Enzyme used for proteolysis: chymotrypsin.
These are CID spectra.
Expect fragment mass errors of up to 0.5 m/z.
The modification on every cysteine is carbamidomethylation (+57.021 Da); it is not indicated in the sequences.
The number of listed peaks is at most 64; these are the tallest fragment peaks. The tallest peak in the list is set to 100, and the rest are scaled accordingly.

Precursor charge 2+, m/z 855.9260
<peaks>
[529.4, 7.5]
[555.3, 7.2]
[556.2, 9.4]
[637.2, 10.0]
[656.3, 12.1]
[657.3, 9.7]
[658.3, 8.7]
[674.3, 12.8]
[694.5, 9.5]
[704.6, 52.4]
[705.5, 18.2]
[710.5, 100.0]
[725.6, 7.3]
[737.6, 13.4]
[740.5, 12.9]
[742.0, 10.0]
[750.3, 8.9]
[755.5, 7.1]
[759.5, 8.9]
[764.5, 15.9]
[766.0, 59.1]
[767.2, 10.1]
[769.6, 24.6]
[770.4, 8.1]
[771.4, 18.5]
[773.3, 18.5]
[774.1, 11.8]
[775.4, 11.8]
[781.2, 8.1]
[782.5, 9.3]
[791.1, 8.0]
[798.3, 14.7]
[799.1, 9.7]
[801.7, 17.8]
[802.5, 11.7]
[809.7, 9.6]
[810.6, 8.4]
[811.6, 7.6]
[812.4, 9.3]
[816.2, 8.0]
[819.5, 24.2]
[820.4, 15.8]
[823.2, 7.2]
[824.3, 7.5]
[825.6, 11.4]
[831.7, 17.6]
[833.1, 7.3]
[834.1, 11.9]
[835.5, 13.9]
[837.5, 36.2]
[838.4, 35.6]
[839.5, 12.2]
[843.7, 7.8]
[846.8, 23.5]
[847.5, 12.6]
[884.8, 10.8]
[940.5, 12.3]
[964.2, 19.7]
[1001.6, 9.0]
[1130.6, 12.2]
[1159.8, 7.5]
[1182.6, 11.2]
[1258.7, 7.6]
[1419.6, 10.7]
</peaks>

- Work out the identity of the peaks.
  529.4: b5 | 710.5: y6 | 742.0: y13++ | 771.4: b7 | 940.5: y8 | 1001.6: b9 | 1130.6: b10 | 1182.6: y10 | 1258.7: b11

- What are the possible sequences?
  DLTAKELTEEKESAF [0.99]

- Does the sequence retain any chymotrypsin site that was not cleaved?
  Cleavage did not occur after L2 and L7; the total is 2.

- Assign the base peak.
  That's y6 at m/z 710.5, in other words the last 6 residues (EKESAF), charge 1+.

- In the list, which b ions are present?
  b5, b7, b9, b10 and b11.